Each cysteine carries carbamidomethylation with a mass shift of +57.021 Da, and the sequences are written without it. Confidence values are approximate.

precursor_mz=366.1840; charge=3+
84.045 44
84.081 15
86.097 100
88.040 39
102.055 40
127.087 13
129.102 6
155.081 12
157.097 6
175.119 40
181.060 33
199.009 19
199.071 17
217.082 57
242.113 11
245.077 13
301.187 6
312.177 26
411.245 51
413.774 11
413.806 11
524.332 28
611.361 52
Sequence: DESGPSIVHR - very strong, 99%
Modifications: none
Chemical formula: C45H73N15O17
Theoretical neutral mass: 1095.5309 Da
Error: -0.7 ppm
Backbone bonds with an ion: 6 of 9
Measured neutral mass: 1095.530 Da
Specificity: one end was not made by the enzyme
Assignments:
86.097 → immonium L/I
217.082 → a_2
611.361 → y_5
411.245 → y_3
84.045 → immonium E-H2O
102.055 → immonium E
175.119 → y_1
88.040 → a_1
524.332 → y_4
312.177 → y_2
127.087 → internal GP-CO
245.077 → b_2
155.081 → internal GP
242.113 → internal SGP

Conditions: The sample was obtained from Homo sapiens. Recorded for this sample: material: neutrophil extracellular trap proteins (nuclease-released); treatment: A23187 (calcium ionophore); dose: 3.8 µM; time: 4 h stimulation; medium: RPMI 1640 with 2% human AB serum. The digest was prepared with trypsin. The data come from Q Exactive.